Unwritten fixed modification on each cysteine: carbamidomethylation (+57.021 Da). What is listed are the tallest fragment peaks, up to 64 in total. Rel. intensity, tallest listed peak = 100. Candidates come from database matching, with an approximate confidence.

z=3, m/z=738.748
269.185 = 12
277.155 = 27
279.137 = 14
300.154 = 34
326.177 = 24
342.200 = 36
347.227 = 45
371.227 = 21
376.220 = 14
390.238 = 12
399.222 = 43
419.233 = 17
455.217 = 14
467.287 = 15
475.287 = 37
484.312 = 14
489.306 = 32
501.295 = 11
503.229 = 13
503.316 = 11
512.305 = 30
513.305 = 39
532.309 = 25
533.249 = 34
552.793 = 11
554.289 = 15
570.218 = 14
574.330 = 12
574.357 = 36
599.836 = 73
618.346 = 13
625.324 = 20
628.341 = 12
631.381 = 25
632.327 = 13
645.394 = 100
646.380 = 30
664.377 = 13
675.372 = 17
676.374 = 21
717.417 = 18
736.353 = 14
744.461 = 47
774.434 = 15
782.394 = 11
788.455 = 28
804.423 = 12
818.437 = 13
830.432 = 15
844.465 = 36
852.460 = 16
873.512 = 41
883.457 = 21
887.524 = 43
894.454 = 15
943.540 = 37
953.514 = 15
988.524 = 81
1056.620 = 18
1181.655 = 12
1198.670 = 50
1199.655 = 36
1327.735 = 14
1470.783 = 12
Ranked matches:
#1 GLEVLYLVEPIDEVAVQSLK (99%)
Formula: C102H168N22O32
Calculated mass: 2213.2195 Da
Intensity explained: 56%
Assignments: 645.394 -> y6 | 988.524 -> y9 | 599.836 -> y11^2 | 1198.670 -> y11 | 744.461 -> y7 | 347.227 -> y3 | 399.222 -> b4 | 887.524 -> b8 | 873.512 -> y8 | 475.287 -> y4 | 342.200 -> int. LEV | 574.357 -> y5 | 300.154 -> b3 | 489.306 -> int. VLYL | 512.305 -> b5 | 788.455 -> b7 | 277.155 -> int. LY | 371.227 -> a4 | 675.372 -> b6 | 455.217 -> int. EPID | 376.220 -> int. VLY | 484.312 -> a5 | 1181.655 -> y11-NH3 | 1470.783 -> b13 | 390.238 -> int. LYL

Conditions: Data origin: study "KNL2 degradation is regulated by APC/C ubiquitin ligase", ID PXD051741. The sample was taken from Arabidopsis thaliana. Digestion protease: trypsin. The instrument used was maXis.